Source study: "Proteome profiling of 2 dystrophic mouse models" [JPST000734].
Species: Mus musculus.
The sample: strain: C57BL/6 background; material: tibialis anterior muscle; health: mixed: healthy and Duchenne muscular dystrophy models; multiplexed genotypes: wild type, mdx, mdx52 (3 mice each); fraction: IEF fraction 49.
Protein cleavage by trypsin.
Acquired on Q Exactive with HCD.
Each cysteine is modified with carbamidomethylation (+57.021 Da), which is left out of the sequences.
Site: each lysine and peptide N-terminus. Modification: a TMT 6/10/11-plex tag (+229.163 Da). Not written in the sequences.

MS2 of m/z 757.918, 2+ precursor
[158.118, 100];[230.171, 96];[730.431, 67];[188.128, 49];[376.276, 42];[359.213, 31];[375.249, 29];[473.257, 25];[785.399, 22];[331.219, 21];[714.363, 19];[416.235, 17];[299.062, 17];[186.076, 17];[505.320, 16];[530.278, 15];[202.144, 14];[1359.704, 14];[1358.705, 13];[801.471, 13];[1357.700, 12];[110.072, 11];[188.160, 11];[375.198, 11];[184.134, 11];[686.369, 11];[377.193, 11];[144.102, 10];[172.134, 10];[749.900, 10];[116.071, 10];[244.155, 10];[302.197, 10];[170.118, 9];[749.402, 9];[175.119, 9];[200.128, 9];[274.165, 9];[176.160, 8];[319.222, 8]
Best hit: ENGPSAPQEK (99%)
Modifications: only the fixed ones; Backbone bonds with an ion: 7 of 9; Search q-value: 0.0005; Source protein: Filamin-A-interacting protein 1 (Filip1, Q9CS72); Position in protein: 877-886; Species: Mus musculus; Precursor neutral mass: 1513.821 Da; Order taken from the database: P4-S5, P7-Q8
Assignments:
376.28,y1 +K
505.32,y2 +E
730.43,y4 +PQ
801.47,y5 +A
359.21,b1 +E
473.26,b2 +N
530.28,b3 +G
714.36,b5 +PS
785.40,b6 +A
331.22,a1
686.37,a5
749.40,prec-NH3^2+
230.17,intact tag
749.90,prec-NH3^2+ isotope